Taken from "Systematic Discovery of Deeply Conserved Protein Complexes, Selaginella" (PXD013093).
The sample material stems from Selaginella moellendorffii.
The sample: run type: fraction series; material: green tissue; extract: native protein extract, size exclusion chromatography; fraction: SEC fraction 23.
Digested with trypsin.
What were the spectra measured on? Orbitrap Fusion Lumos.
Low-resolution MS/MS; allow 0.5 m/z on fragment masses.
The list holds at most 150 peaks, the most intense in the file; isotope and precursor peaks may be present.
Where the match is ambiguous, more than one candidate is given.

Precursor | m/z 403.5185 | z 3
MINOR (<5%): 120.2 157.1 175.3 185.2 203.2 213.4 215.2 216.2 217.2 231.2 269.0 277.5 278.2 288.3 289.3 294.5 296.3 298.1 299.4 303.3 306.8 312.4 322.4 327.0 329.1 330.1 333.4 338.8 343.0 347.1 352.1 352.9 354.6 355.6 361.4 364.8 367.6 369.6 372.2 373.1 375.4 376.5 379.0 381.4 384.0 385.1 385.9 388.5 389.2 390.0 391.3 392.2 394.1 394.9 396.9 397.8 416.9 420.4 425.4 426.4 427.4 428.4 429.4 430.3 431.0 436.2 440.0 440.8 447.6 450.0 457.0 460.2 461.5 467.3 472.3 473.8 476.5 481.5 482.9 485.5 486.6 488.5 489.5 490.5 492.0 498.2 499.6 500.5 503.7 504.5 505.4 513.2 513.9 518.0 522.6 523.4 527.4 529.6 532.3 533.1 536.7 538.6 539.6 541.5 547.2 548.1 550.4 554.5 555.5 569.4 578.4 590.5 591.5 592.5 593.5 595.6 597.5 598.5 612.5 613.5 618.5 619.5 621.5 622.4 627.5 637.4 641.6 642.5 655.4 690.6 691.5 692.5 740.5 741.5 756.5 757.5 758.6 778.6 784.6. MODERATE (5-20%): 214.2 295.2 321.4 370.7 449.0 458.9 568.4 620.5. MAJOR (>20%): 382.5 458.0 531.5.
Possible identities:
1) FM[+15.9949]GTDSEHLR | 0.99
PTMs: oxidation on M2; Calculated mass: 1207.5292 Da; Precursor mass error: +3.7 ppm; Explained intensity: 44%; Backbone bonds with an ion: 7 of 9; Observed mass: 1207.534 Da
Peak labels: y8++ = 458.0; y9++ = 531.5; y5++ = 321.4; y8-H2O++ = 449.0; b5 = 568.4; b2 = 295.2; y3 = 425.4; y7++ = 429.4; y6++ = 379.0; y2 = 288.3; y6 = 756.5; b5 M+1 = 569.4; y3 M+1 = 426.4; y6 M+1 = 757.5